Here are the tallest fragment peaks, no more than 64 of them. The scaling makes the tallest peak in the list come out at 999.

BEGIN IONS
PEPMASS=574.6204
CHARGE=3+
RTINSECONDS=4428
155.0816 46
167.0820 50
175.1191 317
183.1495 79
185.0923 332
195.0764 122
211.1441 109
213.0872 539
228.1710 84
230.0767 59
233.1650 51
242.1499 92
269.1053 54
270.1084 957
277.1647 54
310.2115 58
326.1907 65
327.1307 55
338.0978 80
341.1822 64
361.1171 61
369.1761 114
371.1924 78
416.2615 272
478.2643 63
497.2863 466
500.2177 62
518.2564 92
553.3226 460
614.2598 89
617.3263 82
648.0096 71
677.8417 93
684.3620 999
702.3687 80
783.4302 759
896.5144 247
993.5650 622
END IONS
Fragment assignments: 175.1191: y1; 416.2615: y3; 553.3226: y4; 277.1647: y4^2; 684.3620: y5; 783.4302: y6; 896.5144: y7; 993.5650: y8; 497.2863: y8^2; 213.0872: b2; 270.1084: b3; 369.1761: b4; 500.2177: b5; 195.0764: b2-18; 185.0923: a2; 341.1822: a4; 155.0816: PG internal; 183.1495: PL-28 internal; 211.1441: PL internal; 230.0767: DN internal; 242.1499: QL internal; 269.1053: MH internal; 310.2115: PLV internal; 327.1307: DNP internal; 361.1171: MDN internal; 614.2598: PGVMDN internal
Best match: [+27.9949]-SPGVMDNPLVMHQLR
Probability correct: 85%
Modified residues: formylation on the N-terminus | Theoretical neutral mass: 1720.8389 Da | Explained intensity: 89% | Bonds covered: 11 of 14 | Source protein: Myosin-7 (Myh7, Q91Z83) | Residues: 680-694 | Protein's organism: Mus musculus | Observed mass: 1720.839 Da | Order taken from the database: S1-P2, D6-N7, Q13-L14

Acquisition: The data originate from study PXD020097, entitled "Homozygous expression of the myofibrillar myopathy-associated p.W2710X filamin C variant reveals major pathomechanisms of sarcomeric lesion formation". Organism of origin: Mus musculus. The sample: material: soleus muscle fiber sarcoplasm, laser-microdissected; extract: tryptic digest. Proteins were proteolysed with trypsin. The instrument in this experiment was Q Exactive.